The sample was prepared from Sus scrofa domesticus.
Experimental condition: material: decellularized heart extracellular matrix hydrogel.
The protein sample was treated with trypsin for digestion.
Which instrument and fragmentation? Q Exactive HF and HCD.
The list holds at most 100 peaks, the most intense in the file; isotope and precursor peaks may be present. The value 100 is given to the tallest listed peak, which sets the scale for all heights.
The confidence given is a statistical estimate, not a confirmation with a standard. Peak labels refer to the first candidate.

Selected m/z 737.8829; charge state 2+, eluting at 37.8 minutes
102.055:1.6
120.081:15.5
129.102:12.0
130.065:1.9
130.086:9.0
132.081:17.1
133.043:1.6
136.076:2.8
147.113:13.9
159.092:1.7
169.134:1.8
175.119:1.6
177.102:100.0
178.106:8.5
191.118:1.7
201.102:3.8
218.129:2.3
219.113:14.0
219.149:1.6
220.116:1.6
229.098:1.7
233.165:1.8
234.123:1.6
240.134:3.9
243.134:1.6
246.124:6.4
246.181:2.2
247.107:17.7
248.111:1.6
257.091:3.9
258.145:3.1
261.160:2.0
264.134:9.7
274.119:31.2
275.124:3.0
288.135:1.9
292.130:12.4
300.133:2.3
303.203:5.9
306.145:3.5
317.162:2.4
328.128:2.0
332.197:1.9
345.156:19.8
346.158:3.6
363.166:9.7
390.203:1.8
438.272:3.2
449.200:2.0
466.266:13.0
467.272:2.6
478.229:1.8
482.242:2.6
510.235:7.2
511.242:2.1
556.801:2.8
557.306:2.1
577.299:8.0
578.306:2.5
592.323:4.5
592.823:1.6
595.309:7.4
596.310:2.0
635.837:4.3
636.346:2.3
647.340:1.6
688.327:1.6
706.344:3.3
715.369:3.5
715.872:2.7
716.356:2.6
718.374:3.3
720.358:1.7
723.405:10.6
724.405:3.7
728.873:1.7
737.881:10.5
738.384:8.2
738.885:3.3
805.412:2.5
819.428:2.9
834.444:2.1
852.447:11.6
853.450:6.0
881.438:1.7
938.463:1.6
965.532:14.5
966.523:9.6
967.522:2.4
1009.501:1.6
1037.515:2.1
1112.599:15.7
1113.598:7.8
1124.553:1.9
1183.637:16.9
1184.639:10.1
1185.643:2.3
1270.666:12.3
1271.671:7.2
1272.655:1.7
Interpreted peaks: y1 (147.113) | y2 (246.181) | y3 (303.203) | y4 (466.266) | y5 (595.309) | y6 (723.405) | y7 (852.447) | y8 (965.532) | y9 (1112.599) | y9²⁺ (556.801) | y10 (1183.637) | y10²⁺ (592.323) | y11 (1270.666) | y11²⁺ (635.837) | b2 (292.130) | b3 (363.166) | b4 (510.235) | b8 (1009.501) | y1-H2O (129.102) | y1-NH3 (130.086) | y5-H2O (577.299) | y7-H2O (834.444) | b2-H2O (274.119) | b3-H2O (345.156) | a1 (177.102) | a2 (264.134) | a4 (482.242) | parent-H2O²⁺ (728.873) | parent²⁺ (737.881) | internal AF-CO (191.118) | internal AF (219.113) | internal FL-CO (233.165) | internal EK-H2O (240.134) | internal LE (243.134) | internal EK (258.145) | internal FL (261.160) | internal SAF-H2O (288.135) | internal SAF (306.145) | internal AFL (332.197) | internal FLE (390.203) | internal EYGV (449.200) | internal KEYG (478.229) | imm. E (102.055) | imm. F (120.081) | imm. Y (136.076) | a1+i (178.106) | internal AF+i (220.116) | b2-H2O+i (275.124) | b3-H2O+i (346.158) | y4+i (467.272) | b4+i (511.242) | y9²⁺+i (557.306) | y5-H2O+i (578.306) | y10²⁺+i (592.823) | y5+i (596.310) | y6+i (724.405) | parent²⁺+i (738.384) | parent²⁺+2i (738.885) | y7+i (853.450) | y9+i (1113.598) | y10+i (1184.639) | y10+2i (1185.643) | y11+i (1271.671)
Proposed peptide: [Carbamidomethyl]-FSAFLEKEYGVK
Match probability: 0.85
Not ruled out: none of these 0.15
Modifications: carbamidomethylation on the N-terminus; Formula: C70H103N15O20; Calculated monoisotopic mass: 1473.7504 Da; Precursor mass error: +0.6 ppm; Bond coverage: 11 of 11; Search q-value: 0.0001